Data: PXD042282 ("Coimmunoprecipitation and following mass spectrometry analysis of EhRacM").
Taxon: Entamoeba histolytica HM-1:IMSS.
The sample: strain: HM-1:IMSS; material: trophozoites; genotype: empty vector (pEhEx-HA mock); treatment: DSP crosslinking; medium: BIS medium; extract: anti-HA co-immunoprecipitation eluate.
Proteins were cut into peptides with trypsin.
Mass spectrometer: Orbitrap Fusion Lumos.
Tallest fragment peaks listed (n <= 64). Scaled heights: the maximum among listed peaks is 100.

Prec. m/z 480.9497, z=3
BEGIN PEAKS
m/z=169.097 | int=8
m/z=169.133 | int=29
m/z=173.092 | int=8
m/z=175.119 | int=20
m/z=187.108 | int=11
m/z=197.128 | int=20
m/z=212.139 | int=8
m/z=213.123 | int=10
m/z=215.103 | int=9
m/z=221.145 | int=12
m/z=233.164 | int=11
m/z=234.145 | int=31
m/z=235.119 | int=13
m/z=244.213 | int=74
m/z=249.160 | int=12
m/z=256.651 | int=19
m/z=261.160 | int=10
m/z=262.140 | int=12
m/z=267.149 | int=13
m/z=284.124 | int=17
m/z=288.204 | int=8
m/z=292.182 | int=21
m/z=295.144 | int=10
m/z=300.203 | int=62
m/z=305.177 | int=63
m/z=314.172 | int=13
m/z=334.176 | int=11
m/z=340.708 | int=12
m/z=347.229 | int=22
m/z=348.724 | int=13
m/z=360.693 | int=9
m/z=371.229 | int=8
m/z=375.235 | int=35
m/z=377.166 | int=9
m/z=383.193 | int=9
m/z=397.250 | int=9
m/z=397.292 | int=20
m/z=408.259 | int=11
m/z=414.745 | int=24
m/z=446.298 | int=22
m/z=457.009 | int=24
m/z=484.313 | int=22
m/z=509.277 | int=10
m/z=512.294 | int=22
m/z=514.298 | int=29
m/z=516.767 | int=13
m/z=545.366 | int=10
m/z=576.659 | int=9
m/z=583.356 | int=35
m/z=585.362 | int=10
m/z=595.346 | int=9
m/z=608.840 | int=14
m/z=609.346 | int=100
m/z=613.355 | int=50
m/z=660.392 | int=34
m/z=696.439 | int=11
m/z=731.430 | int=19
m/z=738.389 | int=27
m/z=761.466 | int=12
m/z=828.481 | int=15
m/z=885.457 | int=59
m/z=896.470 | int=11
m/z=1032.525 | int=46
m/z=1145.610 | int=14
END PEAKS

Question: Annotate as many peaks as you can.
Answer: y2 234.145, internal-PAD 284.124, internal-DVV 314.172, y3 347.229, b3 371.229, internal-PADV 383.193, y8^2+ 414.745, y4 446.298, b4 484.313, y5 545.366, a5 585.362, b5-18 595.346, b5 613.355, y6 660.392, y7 731.430, y8 828.481, b8 896.470

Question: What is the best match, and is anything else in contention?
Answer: KIELEPADVVLSK (confidence 0.99)

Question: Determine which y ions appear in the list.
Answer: y2, y3, y4, y5, y6, y7 and y8.

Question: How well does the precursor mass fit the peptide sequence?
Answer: Expected m/z 480.9485; deviation +2.6 ppm.

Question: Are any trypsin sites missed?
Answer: 1 missed, following K1.